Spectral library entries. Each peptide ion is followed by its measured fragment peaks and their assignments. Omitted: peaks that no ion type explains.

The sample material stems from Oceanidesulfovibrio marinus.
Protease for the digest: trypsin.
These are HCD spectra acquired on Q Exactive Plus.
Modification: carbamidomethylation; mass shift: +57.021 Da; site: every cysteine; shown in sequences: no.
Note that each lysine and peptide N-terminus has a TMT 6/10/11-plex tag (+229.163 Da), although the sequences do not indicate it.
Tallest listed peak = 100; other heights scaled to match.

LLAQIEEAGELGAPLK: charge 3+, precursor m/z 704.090
586.41/100 = y3
714.47/42 = y5
376.27/38 = y1
655.43/35 = b4
768.52/26 = b5
293.71/24 = y3++
657.45/16 = y4
897.56/15 = b6
1026.60/14 = b7
187.07/14 = int. GE
259.09/14 = int. EE
230.17/13 = intact tag
102.06/13 = E immonium
489.36/12 = y2
258.11/11 = int. EAG
1097.64/8 = b8
243.13/8 = int. IE
1283.71/8 = b10
827.55/7 = y6
527.38/6 = b3
456.34/6 = b2
372.18/6 = int. IEE
343.25/5 = b1
1154.66/5 = b9
387.15/4 = int. EEAG
183.15/4 = int. PL-CO
171.11/4 = int. LG
300.15/4 = int. GEL
241.08/3 = int. EE-H2O
330.13/3 = int. EEA
312.12/3 = int. EEA-H2O
1013.62/3 = y8
201.09/2 = int. EA
357.18/2 = int. GELG
211.14/2 = int. PL
225.12/2 = int. IE-H2O
183.08/2 = int. EA-H2O
How sure: confident